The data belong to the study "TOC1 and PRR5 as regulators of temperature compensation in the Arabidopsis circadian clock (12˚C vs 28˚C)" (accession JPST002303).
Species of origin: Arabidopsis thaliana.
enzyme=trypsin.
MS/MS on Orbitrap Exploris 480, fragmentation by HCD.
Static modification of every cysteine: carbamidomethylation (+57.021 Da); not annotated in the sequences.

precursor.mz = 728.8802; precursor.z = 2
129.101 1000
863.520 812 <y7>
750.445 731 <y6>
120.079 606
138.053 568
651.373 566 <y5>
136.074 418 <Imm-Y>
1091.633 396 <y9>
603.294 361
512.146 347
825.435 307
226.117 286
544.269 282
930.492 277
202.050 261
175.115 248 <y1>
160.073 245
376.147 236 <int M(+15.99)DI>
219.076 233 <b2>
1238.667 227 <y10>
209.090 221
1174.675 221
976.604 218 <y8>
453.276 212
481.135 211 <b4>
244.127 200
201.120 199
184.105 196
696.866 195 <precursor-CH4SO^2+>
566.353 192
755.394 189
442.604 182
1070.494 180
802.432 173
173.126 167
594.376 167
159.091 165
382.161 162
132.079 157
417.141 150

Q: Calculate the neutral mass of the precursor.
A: 1455.746 Da, the result of (m/z minus 1.00728) times 2.

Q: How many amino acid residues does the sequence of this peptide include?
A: The peptide has 12 residues.

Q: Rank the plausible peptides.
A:
#1 AM(+15.99)M(+15.99)DILVSLIYR - very strong, 99%

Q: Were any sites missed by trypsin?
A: No missed sites.

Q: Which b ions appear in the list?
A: b2 and b4.